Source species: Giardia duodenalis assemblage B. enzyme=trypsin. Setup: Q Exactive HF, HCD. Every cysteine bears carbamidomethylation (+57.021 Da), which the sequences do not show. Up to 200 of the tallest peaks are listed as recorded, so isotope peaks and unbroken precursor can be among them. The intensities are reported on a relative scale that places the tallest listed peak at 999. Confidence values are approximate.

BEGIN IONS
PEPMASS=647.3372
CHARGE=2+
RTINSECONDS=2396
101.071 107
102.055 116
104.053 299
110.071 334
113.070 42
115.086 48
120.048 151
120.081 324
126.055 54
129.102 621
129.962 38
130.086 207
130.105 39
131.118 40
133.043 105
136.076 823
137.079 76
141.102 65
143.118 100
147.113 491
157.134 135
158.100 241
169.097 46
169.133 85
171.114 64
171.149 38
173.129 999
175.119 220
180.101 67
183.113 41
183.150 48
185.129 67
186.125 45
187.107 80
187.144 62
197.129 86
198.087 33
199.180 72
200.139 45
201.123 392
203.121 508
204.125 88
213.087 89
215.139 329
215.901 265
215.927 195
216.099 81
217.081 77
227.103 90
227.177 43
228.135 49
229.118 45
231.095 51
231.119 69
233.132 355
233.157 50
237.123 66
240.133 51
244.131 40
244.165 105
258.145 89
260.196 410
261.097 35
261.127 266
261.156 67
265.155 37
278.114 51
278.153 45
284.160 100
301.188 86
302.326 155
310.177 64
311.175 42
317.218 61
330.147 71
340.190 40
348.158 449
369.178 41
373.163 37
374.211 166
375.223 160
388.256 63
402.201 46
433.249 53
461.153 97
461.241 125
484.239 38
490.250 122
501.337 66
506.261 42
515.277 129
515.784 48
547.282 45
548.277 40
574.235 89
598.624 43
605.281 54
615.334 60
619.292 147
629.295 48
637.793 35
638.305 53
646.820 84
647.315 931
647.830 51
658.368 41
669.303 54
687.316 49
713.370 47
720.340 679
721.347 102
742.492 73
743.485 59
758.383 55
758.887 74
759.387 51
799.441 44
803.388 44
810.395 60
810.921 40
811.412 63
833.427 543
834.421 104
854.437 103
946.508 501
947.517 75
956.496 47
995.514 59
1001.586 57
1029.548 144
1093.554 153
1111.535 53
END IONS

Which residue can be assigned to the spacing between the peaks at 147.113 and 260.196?
The gap is 113.083, which matches leucine or isoleucine (L/I), residue mass 113.084.

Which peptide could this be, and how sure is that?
{"SLM[Oxidation]LLTEDDLK": "99%"}

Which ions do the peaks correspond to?
- imm. E, 102.055
- imm. M, 104.053
- y1-H2O, 129.102
- y1-NH3, 130.086
- y1-H2O isotope, 130.105
- y1, 147.113
- a2, 173.129
- b2-H2O, 183.113
- b2, 201.123
- y2, 260.196
- b3-CH4SO, 284.160
- b3-H2O, 330.147
- b3, 348.158
- int LM[Oxidation]L, 374.211
- y3, 375.223
- a4, 433.249
- int TEDD, 461.153
- b4, 461.241
- y4, 490.250
- p-CH4SO++, 615.334
- y5, 619.292
- y6, 720.340
- y6 isotope, 721.347
- y7, 833.427
- y8, 946.508
- y8 isotope, 947.517
- y9-CH4SO, 1029.548
- y9, 1093.554

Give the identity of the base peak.
The annotation at m/z 173.129 is a2, which stands for the first 2 residues (SL), charge 1+, minus CO.